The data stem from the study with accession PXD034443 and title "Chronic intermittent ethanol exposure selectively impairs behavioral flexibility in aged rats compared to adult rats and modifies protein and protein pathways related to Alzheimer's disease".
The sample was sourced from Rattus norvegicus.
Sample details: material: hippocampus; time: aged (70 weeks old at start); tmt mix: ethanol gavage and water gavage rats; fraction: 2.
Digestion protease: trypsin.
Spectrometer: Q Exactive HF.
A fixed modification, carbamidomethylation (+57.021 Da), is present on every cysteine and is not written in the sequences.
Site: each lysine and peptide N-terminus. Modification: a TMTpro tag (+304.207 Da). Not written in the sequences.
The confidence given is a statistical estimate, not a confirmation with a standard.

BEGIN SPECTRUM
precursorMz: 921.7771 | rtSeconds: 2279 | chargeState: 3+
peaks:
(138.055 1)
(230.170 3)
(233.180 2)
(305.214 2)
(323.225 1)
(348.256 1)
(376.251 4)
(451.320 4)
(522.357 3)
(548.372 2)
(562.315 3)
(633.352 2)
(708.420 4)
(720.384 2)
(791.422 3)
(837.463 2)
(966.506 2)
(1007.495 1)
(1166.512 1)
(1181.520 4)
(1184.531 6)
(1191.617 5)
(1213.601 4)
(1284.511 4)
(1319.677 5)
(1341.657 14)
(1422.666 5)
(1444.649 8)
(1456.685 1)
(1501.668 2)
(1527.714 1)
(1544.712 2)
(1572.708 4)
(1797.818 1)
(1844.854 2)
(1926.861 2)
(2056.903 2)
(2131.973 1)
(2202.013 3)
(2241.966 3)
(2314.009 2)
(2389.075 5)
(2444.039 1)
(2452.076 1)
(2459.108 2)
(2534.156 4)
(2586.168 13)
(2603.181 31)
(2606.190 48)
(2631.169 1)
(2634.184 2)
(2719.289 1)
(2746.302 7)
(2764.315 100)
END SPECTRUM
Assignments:
451.320: y(1)
522.357: y(2)
708.420: y(4)
837.463: y(5)
966.506: y(6)
1191.617: y(8)
1319.677: y(10)
1456.685: y(11)
1527.714: y(12)
2202.013: y(20)
376.251: b(1)
562.315: b(3)
633.352: b(4)
720.384: b(5)
791.422: b(6)
1007.495: b(8)
1444.649: b(13)
1501.668: b(14)
1572.708: b(15)
1797.818: b(17)
1926.861: b(18)
2241.966: b(21)
2314.009: y(21)-NH3
348.256: a(1)
1544.712: a(15)
305.214: intact tag
First choice: AGEASAESTGAADGAPQEEGEAK + a sodium ion in place of a proton (+21.982 Da) (site open)
Assignment confidence: strong
Source protein: Brain acid soluble protein 1 (Basp1, Q05175)
Residues: 123-145
Protein's organism: Rattus norvegicus